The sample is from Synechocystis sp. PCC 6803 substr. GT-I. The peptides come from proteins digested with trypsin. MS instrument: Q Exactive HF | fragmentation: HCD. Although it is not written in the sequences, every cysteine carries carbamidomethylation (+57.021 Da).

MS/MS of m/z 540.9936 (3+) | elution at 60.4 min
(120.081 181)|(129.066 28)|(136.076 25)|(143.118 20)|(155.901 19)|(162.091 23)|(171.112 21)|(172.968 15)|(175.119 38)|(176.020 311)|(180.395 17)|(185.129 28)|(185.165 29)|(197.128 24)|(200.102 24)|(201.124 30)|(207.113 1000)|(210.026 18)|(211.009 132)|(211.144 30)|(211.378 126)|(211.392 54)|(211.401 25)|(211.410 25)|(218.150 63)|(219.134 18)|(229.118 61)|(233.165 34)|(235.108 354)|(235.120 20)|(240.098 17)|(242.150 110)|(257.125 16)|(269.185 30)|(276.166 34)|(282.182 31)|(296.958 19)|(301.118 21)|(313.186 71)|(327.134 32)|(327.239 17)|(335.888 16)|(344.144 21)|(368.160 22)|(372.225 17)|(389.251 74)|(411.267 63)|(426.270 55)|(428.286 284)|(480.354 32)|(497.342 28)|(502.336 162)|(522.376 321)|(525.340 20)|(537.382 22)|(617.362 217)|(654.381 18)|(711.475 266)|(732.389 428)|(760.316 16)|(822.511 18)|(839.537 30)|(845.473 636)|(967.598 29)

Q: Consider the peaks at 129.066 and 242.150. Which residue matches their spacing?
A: The spacing comes out at 113.084. That corresponds to leucine or isoleucine (L/I), residue mass 113.084.

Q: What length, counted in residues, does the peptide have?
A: The peptide has 17 residues.

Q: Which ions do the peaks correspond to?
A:
b(2) 129.066
y(2)-NH3 201.124
y(2) 218.150
b(3) 242.150
b(4) 313.186
b(5) 426.270
y(4) 428.286
a(6) 497.342
b(6) 525.340
b(7) 654.381
y(7) 711.475
y(8)-NH3 822.511
y(8) 839.537
y(10) 967.598

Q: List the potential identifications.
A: AGLALVEGAQGLLPLAK, probability 0.99